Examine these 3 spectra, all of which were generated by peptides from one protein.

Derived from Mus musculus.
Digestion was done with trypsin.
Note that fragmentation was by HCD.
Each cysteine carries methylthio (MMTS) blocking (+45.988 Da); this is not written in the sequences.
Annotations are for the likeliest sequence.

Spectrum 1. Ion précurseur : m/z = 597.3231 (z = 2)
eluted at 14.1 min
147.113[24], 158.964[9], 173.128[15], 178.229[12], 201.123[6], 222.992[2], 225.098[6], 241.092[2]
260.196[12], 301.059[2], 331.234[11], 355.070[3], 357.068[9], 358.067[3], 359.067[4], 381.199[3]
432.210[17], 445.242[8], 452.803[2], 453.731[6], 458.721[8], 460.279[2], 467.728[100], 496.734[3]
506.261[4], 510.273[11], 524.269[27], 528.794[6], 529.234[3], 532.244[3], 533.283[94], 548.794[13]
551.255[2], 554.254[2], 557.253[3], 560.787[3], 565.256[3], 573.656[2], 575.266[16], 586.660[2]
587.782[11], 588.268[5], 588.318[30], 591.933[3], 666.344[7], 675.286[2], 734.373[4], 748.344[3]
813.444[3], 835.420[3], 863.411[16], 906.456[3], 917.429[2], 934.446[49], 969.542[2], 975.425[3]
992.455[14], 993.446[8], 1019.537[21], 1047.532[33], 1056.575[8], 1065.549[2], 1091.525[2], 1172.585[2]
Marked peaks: 147.113 is y1, 225.098 is b2, 260.196 is y2, 331.234 is y3, 381.199 is b3, 432.210 is b8++, 458.721 is b9-H2O++, 460.279 is y4, 467.728 is b9++, 524.269 is b10++, 528.794 is y10++, 554.254 is PQGAEA internal, 588.318 is prec-H2O++, 734.373 is b7, 813.444 is y8, 835.420 is a8, 863.411 is b8, 906.456 is a9, 917.429 is b9-NH3, 934.446 is b9, 969.542 is y9, 1019.537 is a10, 1047.532 is b10, 1056.575 is y10
Top hit: HSRPQGAEAIK
Confidence: confident
Other candidates: none found

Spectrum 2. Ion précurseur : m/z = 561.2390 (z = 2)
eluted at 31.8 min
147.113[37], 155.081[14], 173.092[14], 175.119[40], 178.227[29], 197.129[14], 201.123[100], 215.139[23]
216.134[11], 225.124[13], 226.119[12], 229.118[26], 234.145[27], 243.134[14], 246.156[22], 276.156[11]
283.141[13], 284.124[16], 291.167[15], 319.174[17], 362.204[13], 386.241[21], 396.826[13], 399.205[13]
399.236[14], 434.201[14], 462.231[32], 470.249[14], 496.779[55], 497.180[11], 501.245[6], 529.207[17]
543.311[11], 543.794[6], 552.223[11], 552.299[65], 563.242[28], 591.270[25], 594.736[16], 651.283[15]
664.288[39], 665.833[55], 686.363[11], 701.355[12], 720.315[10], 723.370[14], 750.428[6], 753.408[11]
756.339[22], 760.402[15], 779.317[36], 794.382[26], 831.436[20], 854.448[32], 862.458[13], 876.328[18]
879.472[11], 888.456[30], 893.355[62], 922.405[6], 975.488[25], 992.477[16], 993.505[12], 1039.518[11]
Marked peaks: 175.119 is y1, 201.123 is a2, 229.118 is b2, 319.174 is y3, 434.201 is y4, 563.242 is y5, 664.288 is y6, 779.317 is y7, 876.328 is y8-NH3, 893.355 is y8
Top hit: DLNDTEDSGR
Confidence: confident
Other candidates: none found

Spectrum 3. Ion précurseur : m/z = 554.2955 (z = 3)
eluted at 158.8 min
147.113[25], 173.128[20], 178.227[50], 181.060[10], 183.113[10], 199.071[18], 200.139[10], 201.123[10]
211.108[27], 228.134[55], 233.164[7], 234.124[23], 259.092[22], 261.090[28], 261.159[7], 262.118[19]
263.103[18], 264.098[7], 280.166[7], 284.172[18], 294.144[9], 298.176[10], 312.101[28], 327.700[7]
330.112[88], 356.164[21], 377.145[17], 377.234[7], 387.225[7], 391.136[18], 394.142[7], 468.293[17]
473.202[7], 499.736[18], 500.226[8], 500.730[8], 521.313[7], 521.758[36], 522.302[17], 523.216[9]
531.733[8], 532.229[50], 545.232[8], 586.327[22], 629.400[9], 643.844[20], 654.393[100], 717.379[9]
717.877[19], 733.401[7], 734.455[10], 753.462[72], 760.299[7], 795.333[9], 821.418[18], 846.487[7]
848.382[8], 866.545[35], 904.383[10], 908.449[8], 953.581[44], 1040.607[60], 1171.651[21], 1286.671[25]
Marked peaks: 147.113 is y1, 173.128 is SL-CO internal, 183.113 is SL-H2O internal, 200.139 is a2, 201.123 is SL internal, 211.108 is b2-NH3, 228.134 is b2, 234.124 is NF-CO internal, 262.118 is NF internal, 263.103 is FD internal, 284.172 is y2, 327.700 is y6++, 377.145 is NFD internal, 377.234 is y7++, 387.225 is SSLV internal, 394.142 is FDM internal, 468.293 is y4, 473.202 is b4-NH3, 586.327 is y11++, 643.844 is y12++, 654.393 is y6, 717.379 is y13++, 753.462 is y7, 795.333 is b7, 866.545 is y8, 953.581 is y9, 1040.607 is y10, 1171.651 is y11, 1286.671 is y12
Top hit: INFDMSSLVVSLAHK
Confidence: confident
Other candidates: none found

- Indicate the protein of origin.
  DNA-directed RNA polymerase I subunit RPA1 (Polr1a, O35134).